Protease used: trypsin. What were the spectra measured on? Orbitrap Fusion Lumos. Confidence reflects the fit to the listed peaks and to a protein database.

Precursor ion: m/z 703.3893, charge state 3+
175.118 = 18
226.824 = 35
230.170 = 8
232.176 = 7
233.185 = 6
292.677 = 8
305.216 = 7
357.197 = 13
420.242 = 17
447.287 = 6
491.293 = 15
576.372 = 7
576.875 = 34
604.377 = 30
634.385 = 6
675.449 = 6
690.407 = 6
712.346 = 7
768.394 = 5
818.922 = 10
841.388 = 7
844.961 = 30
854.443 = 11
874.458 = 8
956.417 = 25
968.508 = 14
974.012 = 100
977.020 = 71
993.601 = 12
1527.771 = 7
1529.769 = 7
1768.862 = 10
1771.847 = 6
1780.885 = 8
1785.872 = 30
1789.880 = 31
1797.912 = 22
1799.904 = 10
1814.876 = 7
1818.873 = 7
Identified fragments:
576.88: y7(2+)
844.96: y11(2+)
956.42: b5
175.12: y1
420.24: b1
854.44: b9(2+)
818.92: b8(2+)
841.39: b4
305.22: whole tag
712.35: b3
634.39: y8(2+)
768.39: b7(2+)
Plausible peptides:
1. (+304.21)-DYEEDFK(+304.21)TALLR (99%)
Precursor error: +0.7 ppm
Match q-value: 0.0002
Residues the ladder does not order: Y2-E3, F6-K7